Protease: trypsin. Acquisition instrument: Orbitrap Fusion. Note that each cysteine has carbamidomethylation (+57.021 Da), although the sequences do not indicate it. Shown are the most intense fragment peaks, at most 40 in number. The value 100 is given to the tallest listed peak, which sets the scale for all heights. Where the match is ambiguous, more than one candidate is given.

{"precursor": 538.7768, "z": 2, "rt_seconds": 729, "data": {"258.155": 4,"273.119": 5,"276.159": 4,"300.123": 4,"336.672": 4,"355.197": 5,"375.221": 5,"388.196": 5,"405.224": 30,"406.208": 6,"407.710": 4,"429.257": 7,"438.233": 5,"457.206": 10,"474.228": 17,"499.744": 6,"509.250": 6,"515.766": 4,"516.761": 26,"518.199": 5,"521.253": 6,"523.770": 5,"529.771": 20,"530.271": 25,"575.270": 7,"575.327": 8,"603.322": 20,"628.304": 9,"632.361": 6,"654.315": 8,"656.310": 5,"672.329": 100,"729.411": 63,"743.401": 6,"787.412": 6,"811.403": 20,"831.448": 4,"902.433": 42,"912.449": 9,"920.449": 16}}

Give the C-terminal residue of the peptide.
Arginine (R).

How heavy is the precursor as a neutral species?
In daltons, 1075.539, from (m/z − 1.00728) × 2.

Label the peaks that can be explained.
{"474.228": "y4", "575.270": "y5 +T", "672.329": "y6 +P", "336.672": "y6^2", "405.224": "b3 +FTR", "603.322": "b5 +PT", "787.412": "b7 +PS", "902.433": "b8 +D", "273.119": "y2-NH3", "457.206": "y4-NH3", "654.315": "y6-H2O", "811.403": "y7-NH3", "406.208": "y7-NH3^2", "912.449": "y8-NH3", "388.196": "b3-NH3", "575.327": "a5", "529.771": "p-H2O^2", "530.271": "p-NH3^2", "258.155": "int TR"}

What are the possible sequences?
FTRPTPSDR [0.99]